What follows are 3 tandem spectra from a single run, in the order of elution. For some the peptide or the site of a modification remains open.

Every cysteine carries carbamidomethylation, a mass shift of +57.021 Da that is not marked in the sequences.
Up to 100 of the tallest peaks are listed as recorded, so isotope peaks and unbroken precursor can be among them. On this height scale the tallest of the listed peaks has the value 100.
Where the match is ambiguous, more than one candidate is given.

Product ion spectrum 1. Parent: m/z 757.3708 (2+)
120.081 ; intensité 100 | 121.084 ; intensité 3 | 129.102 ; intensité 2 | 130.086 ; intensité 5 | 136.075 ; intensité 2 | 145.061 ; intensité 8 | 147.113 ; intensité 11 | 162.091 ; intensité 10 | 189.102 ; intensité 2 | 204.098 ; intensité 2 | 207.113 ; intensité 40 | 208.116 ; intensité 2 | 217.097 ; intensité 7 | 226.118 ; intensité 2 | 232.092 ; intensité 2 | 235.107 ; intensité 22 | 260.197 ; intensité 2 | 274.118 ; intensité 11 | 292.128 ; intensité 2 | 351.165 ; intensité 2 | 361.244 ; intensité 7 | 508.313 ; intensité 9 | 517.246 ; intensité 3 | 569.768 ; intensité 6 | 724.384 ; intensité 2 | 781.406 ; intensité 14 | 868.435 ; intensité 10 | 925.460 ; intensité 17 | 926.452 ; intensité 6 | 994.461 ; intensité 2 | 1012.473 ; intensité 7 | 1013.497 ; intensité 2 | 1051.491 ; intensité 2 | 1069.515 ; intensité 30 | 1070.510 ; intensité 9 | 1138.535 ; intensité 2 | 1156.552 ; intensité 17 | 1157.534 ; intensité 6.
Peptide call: unidentified

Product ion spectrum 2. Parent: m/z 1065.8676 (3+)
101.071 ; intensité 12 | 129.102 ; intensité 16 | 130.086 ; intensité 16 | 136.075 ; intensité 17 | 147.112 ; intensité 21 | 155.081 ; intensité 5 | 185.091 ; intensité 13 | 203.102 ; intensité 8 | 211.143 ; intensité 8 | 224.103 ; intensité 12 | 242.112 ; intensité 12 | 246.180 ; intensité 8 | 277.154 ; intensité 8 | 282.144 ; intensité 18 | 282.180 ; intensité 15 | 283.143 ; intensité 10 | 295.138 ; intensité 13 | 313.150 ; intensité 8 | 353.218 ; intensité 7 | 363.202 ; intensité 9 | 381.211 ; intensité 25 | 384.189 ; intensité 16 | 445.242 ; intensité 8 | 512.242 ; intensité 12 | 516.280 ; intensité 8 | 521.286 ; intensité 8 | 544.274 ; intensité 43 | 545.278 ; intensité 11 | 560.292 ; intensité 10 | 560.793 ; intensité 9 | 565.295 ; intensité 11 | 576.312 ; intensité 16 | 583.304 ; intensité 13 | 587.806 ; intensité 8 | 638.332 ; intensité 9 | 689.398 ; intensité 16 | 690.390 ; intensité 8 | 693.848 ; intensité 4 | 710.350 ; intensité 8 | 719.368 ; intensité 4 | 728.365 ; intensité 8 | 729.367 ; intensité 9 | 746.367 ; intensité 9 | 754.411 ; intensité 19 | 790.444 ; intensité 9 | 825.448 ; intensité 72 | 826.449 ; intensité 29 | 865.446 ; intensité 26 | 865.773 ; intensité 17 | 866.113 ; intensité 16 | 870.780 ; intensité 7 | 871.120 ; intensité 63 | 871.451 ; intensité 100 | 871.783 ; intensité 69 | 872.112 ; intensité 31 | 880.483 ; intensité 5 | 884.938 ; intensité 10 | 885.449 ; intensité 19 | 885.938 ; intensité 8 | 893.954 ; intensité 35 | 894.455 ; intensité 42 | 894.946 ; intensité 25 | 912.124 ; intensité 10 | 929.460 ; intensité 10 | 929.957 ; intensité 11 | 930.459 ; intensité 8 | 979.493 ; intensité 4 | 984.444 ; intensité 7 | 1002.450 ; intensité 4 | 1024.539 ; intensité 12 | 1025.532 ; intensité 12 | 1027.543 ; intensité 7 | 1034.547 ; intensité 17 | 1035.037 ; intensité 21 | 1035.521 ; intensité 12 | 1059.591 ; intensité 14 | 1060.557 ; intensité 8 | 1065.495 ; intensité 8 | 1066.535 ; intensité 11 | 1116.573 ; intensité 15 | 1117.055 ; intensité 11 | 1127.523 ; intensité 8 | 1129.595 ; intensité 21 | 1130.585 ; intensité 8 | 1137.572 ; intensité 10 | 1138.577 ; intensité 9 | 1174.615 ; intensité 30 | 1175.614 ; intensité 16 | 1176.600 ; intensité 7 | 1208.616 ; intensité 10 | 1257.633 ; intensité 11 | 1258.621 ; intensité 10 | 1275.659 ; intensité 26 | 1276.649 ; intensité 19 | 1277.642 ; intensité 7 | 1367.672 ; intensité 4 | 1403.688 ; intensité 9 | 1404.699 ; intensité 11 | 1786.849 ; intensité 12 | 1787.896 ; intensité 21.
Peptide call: unassigned

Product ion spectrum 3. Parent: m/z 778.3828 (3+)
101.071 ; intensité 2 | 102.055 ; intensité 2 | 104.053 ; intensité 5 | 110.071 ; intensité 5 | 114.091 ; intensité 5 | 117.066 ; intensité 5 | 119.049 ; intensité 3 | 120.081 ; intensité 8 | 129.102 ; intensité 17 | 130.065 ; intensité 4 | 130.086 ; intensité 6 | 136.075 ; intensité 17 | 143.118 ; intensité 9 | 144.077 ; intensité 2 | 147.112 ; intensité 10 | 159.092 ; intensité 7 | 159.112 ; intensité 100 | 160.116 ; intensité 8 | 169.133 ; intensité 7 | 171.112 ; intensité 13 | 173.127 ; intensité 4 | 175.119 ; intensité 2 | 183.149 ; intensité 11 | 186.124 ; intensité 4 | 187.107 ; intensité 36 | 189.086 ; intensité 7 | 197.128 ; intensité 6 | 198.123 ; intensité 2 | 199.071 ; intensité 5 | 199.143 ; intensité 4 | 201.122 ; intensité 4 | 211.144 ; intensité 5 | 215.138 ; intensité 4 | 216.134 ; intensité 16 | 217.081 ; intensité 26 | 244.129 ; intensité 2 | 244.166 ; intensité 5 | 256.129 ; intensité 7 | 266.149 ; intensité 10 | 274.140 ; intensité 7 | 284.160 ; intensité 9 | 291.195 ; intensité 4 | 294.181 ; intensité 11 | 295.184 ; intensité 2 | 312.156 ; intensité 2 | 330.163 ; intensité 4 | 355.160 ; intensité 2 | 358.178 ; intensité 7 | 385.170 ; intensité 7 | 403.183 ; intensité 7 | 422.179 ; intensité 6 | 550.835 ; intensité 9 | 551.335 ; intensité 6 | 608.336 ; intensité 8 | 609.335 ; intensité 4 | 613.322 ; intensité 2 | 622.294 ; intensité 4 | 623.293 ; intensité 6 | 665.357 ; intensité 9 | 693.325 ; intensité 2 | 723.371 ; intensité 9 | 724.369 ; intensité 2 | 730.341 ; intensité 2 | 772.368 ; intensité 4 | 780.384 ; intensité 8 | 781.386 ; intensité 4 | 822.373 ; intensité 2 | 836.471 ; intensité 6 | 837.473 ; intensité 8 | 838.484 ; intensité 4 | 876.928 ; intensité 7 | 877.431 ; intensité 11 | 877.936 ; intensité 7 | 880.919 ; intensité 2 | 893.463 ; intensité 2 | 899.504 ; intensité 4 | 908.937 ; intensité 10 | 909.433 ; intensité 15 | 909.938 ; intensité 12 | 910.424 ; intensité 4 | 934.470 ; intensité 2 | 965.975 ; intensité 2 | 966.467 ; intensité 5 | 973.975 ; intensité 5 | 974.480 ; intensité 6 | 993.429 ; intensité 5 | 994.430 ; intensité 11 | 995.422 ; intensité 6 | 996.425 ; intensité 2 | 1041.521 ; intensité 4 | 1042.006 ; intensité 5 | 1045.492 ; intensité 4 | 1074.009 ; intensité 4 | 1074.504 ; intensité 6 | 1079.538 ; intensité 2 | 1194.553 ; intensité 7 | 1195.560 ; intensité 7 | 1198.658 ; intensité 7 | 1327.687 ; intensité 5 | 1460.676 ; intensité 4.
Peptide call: no reliable match

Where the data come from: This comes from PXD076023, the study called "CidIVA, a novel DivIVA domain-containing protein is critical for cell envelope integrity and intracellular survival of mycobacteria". The study examines the function of DivIVA-domain proteins of Mycobacterium smegmatis, here the interaction partners of Msm5083 in lipid biogenesis. Anti-FLAG immunoprecipitates from a strain expressing 3XFLAG-tagged Msm5083 and from a control strain carrying the empty 3XFLAG vector, both grown 12 h, were compared in four biological replicates each. Recorded for this sample: organism: Mycobacterium smegmatis; material: cell lysate immunoprecipitate; treatment: anti-FLAG pull-down; time: 12 h growth. Enzyme: trypsin. How were the spectra acquired? On orbitrap, using HCD.